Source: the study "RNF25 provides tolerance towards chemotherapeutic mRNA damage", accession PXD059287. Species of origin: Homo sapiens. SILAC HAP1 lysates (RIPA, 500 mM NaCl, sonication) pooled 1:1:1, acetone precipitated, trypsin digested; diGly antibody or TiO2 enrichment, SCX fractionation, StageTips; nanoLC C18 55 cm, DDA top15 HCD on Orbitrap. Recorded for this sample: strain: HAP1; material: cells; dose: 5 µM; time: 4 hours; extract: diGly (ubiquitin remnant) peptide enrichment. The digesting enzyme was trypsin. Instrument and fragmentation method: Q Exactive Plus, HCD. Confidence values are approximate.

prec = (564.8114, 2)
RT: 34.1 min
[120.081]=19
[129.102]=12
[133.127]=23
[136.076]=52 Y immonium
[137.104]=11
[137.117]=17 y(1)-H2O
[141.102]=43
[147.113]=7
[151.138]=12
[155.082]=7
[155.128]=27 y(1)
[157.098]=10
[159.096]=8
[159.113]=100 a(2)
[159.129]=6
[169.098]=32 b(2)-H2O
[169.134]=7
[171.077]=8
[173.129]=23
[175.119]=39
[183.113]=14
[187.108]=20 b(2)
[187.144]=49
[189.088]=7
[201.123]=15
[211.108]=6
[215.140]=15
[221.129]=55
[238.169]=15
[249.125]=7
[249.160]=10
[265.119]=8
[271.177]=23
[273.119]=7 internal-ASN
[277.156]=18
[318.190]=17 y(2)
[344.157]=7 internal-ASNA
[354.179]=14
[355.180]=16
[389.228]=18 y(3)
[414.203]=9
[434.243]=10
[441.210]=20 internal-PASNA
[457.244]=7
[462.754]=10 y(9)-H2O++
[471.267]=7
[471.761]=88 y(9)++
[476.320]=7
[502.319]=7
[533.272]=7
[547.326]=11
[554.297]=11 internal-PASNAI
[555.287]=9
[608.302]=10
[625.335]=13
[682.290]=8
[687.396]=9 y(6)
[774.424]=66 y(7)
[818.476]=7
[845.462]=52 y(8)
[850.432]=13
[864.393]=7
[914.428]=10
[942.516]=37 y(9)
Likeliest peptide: SVPASNAIAYK(+8) (99%)
Formula: C44[13C]6H81N11[15N]2O16
Calculated monoisotopic mass: 1127.6066 Da
Precursor mass error: +1.4 ppm
Explained intensity: 48%
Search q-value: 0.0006
Species: Homo sapiens
Residues the ladder does not order: S1-V2, N6-I8